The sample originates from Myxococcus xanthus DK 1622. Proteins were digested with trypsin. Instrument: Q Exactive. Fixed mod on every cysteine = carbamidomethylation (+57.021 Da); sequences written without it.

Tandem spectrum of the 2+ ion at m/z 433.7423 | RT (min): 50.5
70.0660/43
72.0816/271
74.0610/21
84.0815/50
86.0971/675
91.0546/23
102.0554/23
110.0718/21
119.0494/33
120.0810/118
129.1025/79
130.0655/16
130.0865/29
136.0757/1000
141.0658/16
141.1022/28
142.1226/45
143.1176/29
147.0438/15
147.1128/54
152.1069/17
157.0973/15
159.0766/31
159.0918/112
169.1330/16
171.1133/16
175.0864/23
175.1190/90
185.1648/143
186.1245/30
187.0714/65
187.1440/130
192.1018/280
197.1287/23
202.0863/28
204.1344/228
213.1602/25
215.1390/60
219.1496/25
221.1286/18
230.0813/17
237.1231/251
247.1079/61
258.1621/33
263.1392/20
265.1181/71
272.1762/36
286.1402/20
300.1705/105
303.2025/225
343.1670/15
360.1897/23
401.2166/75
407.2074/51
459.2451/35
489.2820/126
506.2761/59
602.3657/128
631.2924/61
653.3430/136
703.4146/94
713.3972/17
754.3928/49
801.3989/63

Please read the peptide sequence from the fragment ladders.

The precursor ion (m/z 433.7423, charge 2+) has a neutral mass of 865.470 Da.

y series, read from the C-terminus, beginning at water plus a proton (19.018):
y1 147.1128: +128.0950 = K
y2 204.1344: +57.0216 = G
y3 303.2025: +99.0681 = V
y4 489.2820: +186.0795 = W
y5 602.3657: +113.0837 = L/I
y6 703.4146: +101.0489 = T
Final y -> MH+: 163.06 = Y

The peptide in the match is YTLWVGK, at 865.470 Da by calculation. The steps do not tell L from I, so the letters chosen there are not shown by the ladders.

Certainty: 99%
Peak labels:
m/z 147.1128: y1+ +K
m/z 204.1344: y2+ +G
m/z 303.2025: y3+ +V
m/z 489.2820: y4+ +W
m/z 602.3657: y5+ +L
m/z 703.4146: y6+ +T
m/z 265.1181: b2+ +YT
m/z 129.1025: y1-H2O+
m/z 130.0865: y1-NH3+
m/z 186.1245: y2-H2O+
m/z 247.1079: b2-H2O+
m/z 360.1897: b3-H2O+
m/z 237.1231: a2+
m/z 157.0973: VG internal
m/z 187.1440: TL-CO internal
m/z 197.1287: TL-H2O internal
m/z 215.1390: TL internal
m/z 272.1762: LW-CO internal
m/z 300.1705: LW internal
m/z 401.2166: TLW internal
m/z 72.0816: Imm-V
m/z 74.0610: Imm-T
m/z 84.0815: Imm-K-NH3
m/z 86.0971: Imm-L/I
m/z 136.0757: Imm-Y
m/z 159.0918: Imm-W